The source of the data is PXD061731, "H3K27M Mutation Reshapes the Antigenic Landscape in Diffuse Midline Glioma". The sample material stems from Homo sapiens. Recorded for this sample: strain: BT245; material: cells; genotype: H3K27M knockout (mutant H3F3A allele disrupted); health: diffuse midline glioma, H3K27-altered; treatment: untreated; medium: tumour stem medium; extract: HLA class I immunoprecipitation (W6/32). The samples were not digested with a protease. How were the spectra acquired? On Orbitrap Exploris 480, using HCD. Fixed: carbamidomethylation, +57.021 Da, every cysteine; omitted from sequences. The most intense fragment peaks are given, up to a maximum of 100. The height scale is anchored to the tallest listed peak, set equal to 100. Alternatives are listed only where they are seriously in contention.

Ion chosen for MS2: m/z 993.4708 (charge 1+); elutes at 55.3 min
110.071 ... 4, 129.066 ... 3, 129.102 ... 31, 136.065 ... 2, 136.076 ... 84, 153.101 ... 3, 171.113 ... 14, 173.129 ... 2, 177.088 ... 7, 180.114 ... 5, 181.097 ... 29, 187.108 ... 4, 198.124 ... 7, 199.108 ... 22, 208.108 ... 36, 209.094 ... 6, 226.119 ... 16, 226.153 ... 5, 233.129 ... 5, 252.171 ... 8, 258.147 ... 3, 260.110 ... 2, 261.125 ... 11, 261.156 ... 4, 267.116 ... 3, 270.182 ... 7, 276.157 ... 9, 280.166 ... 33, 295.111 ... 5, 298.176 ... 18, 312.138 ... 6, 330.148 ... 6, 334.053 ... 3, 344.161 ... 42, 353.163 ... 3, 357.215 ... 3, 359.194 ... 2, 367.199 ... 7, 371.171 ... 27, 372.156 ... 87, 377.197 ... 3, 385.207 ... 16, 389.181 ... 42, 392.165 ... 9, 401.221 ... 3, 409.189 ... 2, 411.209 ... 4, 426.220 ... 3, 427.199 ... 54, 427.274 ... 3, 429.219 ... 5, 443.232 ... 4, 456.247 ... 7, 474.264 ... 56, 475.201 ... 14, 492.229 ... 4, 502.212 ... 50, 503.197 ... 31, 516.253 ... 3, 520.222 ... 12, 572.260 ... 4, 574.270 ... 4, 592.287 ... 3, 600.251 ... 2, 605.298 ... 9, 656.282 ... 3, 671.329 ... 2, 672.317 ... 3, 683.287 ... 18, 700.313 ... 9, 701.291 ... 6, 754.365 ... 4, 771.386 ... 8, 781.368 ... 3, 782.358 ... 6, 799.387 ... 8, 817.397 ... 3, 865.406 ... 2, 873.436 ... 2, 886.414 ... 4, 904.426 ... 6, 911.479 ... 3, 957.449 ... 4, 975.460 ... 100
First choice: QPYMPTVSA, 0.99
Modifications: none
Molecular formula: C44H68N10O14S
Monoisotopic mass: 992.4637 Da
Precursor error: -0.2 ppm
Share of listed intensity explained: 60%
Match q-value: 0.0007
Taxon: Homo sapiens
Neutral mass: 992.464 Da
Order not fixed by the main ion series: none
Marked peaks: 975.460 -> p-H2O; 136.076 -> imm. Y; 474.264 -> y5; 502.212 -> b4-H2O; 389.181 -> b3; 280.166 -> PTV-H2O internal; 503.197 -> b4-NH3; 181.097 -> PT-H2O internal; 199.108 -> PT internal; 298.176 -> PTV internal; 226.119 -> b2; 385.207 -> PTVS internal; 171.113 -> PT-CO internal; 520.222 -> b4; 261.125 -> PY internal; 605.298 -> y6; 700.313 -> b6-H2O; 392.165 -> PYM internal; 276.157 -> y3; 799.387 -> b7-H2O; 456.247 -> y5-H2O; 177.088 -> y2; 198.124 -> a2; 904.426 -> b8; 330.148 -> MPT internal; 312.138 -> MPT-H2O internal; 701.291 -> b6-NH3; 429.219 -> MPTV internal; 295.111 -> YM internal; 233.129 -> PY-CO internal; 886.414 -> b8-H2O; 492.229 -> a4; 187.108 -> VS internal; 267.116 -> YM-CO internal; 258.147 -> y3-H2O; 817.397 -> b7; 377.197 -> y4; 865.406 -> y8; 359.194 -> y4-H2O; 600.251 -> b5-NH3